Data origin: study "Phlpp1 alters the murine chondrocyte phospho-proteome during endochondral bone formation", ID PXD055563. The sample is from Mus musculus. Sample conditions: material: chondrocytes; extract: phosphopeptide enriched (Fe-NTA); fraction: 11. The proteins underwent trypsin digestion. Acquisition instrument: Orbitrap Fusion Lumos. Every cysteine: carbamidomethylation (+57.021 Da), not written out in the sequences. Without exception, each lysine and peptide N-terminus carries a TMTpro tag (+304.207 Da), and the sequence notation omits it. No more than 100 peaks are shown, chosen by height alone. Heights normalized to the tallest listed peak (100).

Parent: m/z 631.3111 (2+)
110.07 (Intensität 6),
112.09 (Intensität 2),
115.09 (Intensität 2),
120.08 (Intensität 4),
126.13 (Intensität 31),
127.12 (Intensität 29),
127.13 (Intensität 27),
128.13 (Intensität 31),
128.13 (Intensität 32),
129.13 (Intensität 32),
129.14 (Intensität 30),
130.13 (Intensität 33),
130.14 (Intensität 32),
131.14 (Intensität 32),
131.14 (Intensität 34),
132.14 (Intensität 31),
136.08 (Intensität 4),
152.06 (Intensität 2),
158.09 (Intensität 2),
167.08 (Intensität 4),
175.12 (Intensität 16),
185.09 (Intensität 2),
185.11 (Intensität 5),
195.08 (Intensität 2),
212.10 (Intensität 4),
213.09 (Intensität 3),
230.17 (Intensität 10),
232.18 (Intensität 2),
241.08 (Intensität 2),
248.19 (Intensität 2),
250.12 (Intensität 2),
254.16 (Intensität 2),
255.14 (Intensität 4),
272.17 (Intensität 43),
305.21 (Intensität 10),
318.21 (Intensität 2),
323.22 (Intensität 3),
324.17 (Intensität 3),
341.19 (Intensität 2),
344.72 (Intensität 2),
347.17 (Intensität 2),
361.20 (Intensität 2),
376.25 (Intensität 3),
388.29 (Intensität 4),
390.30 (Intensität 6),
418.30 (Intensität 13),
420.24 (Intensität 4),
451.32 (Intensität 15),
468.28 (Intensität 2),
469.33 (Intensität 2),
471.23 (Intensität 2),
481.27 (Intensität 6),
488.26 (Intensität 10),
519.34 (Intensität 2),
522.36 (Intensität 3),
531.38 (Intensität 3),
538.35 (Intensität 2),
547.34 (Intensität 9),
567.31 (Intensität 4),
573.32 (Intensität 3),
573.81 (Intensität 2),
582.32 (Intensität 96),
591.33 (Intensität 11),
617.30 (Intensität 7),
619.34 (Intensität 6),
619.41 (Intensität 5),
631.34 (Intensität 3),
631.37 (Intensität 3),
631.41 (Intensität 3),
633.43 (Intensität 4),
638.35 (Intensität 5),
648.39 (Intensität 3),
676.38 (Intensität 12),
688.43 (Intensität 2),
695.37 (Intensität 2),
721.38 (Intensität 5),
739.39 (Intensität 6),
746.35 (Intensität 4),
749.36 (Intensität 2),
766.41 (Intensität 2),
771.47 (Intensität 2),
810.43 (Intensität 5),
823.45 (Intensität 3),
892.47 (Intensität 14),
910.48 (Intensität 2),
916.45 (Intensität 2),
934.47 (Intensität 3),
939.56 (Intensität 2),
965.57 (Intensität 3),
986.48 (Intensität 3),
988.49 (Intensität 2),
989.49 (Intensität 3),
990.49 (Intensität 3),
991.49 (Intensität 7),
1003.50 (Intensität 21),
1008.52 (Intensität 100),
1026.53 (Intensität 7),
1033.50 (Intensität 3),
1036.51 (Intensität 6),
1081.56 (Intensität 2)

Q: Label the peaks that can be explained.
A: 175.12 is y(1) +R, 272.17 is y(2) +P, 418.30 is b(1) +I, 547.34 is b(2) +E, 676.38 is b(3) +E, 823.45 is b(4) +F, 158.09 is y(1)-NH3, 254.16 is y(2)-H2O, 255.14 is y(2)-NH3, 341.19 is y(3)-H3PO4, 488.26 is y(4)-H3PO4, 617.30 is y(5)-H3PO4, 746.35 is y(6)-H3PO4, 892.47 is b(5)-H3PO4, 390.30 is a(1), 519.34 is a(2), 648.39 is a(3), 582.32 is parent-H3PO4 2+, 112.09 is imm. R-NH3, 120.08 is imm. F, 305.21 is tag ion, 126.13 is reporter, 127.12 is reporter, 127.13 is reporter, 128.13 is reporter, 128.13 is reporter, 129.13 is reporter, 129.14 is reporter, 130.13 is reporter, 130.14 is reporter, 131.14 is reporter, 131.14 is reporter, 132.14 is reporter

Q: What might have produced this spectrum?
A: IEEFS[Phospho]PR, 90%; else LEEFS[Phospho]PR, 10%